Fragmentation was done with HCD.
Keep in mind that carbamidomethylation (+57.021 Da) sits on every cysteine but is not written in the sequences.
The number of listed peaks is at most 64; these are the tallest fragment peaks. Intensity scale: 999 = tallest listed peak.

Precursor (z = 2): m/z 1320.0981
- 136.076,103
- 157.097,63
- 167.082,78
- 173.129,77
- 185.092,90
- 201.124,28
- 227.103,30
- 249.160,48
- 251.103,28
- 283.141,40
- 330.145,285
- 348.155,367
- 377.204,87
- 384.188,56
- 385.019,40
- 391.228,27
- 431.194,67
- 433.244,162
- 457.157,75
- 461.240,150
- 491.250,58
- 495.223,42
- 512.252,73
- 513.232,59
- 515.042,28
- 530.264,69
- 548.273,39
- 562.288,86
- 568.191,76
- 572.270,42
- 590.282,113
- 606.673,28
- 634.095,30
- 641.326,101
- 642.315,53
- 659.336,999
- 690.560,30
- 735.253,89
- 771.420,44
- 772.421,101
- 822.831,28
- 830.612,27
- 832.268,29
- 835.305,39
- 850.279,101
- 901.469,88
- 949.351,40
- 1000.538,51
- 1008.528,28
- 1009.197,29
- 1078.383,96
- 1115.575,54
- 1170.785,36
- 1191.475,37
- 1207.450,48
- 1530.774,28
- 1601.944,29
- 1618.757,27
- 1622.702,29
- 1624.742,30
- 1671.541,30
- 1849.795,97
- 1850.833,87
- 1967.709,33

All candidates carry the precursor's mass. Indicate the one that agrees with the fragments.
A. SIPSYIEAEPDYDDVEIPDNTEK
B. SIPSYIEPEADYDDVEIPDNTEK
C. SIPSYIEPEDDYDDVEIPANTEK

C; SIPSYIEPEDDYDDVEIPANTEK.

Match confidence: almost certain
Peak assignments:
* 136.08 = immonium Y
* 157.10 = internal PS-CO
* 167.08 = internal PS-H2O
* 173.13 = a2
* 185.09 = internal PS
* 201.12 = b2
* 227.10 = internal EP
* 251.10 = internal SY
* 283.14 = internal PAN
* 330.15 = internal PSY-H2O
* 348.16 = internal PSY
* 377.20 = y3
* 384.19 = internal PANT
* 457.16 = internal PEDD
* 461.24 = internal IPSY
* 491.25 = y4
* 513.23 = internal PANTE
* 530.26 = b5-H2O
* 548.27 = b5
* 562.29 = y5
* 590.28 = internal PSYIE
* 641.33 = y6-H2O
* 642.32 = y6-NH3
* 659.34 = y6
* 735.25 = internal PEDDYD
* 772.42 = y7
* 901.47 = y8
* 1000.54 = y9
* 1115.58 = y10
* 1849.80 = y16